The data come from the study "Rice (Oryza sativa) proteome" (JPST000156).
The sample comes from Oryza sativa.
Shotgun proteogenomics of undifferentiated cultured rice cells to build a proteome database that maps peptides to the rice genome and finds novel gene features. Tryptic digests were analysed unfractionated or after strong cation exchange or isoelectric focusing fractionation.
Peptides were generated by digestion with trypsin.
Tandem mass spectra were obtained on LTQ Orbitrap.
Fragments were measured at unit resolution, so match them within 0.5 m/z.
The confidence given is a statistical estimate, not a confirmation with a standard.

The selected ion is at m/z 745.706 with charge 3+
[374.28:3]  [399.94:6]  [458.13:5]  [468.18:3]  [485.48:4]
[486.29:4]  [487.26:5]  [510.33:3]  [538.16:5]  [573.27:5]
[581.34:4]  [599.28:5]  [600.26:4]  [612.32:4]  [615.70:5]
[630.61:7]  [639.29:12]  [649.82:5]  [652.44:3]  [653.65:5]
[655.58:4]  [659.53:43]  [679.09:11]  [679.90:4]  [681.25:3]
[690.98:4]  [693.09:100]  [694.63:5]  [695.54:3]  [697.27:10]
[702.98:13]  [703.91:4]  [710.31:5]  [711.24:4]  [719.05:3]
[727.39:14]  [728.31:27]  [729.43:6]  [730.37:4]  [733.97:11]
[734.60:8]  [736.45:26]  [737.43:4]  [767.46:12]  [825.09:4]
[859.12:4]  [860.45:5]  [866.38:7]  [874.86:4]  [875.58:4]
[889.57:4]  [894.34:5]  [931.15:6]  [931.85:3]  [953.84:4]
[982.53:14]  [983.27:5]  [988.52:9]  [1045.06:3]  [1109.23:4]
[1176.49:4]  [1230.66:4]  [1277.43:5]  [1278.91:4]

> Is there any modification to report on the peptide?
Yes, it has acetylation on the N-terminus.

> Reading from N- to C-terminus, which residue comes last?
Lysine, written K.

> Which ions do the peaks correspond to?
- y3 +NLK, 374.28
- y4 +I, 487.26
- y14++, 639.29
- y16++ +KK, 767.46
- y17++ +D, 825.09
- y18++ +E, 889.57
- y20++ +GE, 982.53
- y21+++ +A, 679.09
- y22+++ +A, 702.98
- b5, 458.13
- b19++, 874.86
- b21++ +IN, 988.52
- b21+++, 659.53
- b22+++ or y22-NH3+++, 697.27

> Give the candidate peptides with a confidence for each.
(ac)-SAAGEEDKKPAGGEGGGAHINLK
Match probability: 0.99

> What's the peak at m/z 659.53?
The ion at m/z 659.53 is b21+++, corresponding to the first 21 residues (SAAGEEDKKPAGGEGGGAHIN), charge 3+.

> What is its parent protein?
Small ubiquitin-related modifier 1 (SUMO1, P55857), residues 2 to 24.

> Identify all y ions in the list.
y3, y4, y14, y16, y17, y18, y20, y21 and y22.

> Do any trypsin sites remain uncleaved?
Total missed: 1 (after K8).